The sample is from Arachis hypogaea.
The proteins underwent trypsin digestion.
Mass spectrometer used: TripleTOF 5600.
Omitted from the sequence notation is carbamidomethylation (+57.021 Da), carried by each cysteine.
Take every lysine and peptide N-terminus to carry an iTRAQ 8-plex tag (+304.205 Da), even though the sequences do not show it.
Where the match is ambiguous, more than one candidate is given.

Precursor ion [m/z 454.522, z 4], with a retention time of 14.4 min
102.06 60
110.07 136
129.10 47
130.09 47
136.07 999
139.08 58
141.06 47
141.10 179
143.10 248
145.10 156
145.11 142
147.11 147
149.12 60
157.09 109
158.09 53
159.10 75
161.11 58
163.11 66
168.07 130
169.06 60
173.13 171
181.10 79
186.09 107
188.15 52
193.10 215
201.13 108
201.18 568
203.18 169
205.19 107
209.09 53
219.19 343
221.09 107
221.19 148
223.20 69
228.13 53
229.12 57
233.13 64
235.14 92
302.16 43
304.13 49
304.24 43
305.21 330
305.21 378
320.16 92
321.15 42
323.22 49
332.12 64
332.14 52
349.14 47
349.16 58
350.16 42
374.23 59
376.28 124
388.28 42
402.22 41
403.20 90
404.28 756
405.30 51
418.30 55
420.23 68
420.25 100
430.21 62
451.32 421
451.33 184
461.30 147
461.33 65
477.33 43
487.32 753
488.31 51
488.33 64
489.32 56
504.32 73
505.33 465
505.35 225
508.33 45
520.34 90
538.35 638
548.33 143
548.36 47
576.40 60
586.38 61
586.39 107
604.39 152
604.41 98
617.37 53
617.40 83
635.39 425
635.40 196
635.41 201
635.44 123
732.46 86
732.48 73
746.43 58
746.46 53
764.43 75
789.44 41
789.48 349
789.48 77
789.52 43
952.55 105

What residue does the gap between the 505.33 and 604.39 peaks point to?
The residue mass of valine (V) is 99.07, which matches the gap of 99.06.

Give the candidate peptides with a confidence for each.
VTVQGYVEPSK (prob. 99%)

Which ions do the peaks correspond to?
451.32 (y1) | 538.35 (y2) | 635.40 (y3) | 764.43 (y4) | 404.28 (b1) | 505.33 (b2) | 604.39 (b3) | 732.46 (b4) | 789.48 (b5) | 952.55 (b6) | 520.34 (y2-H2O) | 617.40 (y3-H2O) | 746.43 (y4-H2O) | 487.32 (b2-H2O) | 586.39 (b3-H2O) | 376.28 (a1) | 477.33 (a2) | 576.40 (a3) | 102.06 (immonium E) | 136.07 (immonium Y) | 305.21 (tag ion)

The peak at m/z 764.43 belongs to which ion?
The signal at m/z 764.43 is annotated y4: the last 4 residues (EPSK), charge 1+.